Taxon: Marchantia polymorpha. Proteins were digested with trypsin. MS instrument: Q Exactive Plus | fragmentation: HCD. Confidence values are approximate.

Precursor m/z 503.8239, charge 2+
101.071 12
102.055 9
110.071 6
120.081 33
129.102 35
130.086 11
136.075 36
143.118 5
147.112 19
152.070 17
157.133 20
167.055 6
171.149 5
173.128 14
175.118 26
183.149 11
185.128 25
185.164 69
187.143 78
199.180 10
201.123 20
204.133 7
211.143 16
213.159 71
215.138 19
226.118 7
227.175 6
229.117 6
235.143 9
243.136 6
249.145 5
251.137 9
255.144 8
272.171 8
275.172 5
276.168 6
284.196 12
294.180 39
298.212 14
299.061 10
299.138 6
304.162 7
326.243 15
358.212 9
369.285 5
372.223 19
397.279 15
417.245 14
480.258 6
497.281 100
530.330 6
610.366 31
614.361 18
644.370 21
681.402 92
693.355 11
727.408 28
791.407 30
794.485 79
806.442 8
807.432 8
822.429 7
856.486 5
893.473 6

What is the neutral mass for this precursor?
The m/z less the proton mass (1.00728), all multiplied by 2, is 1005.633 Da.

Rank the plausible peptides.
VLIALPQPR (0.99)

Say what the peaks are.
101.071 is immonium Q | 157.133 is int. IA-CO | 175.118 is y1 | 183.149 is int. LP-CO | 185.128 is int. IA | 185.164 is a2 | 199.180 is int. LI-CO | 211.143 is int. LP | 213.159 is b2 | 226.118 is int. PQ | 227.175 is int. LI | 249.145 is y4^2 | 255.144 is y2-NH3 | 272.171 is y2 | 298.212 is int. LIA | 326.243 is b3 | 369.285 is a4 | 397.279 is b4 | 480.258 is y4-NH3 | 497.281 is y4 | 610.366 is y5 | 681.402 is y6 | 794.485 is y7
Likely interfering peptide: LSIAEFAAGK (2+), giving 147.112 is y1 | 201.123 is b2 | 204.133 is y2 | 275.172 is y3 | 693.355 is y7 | 806.442 is y8 | 893.473 is y9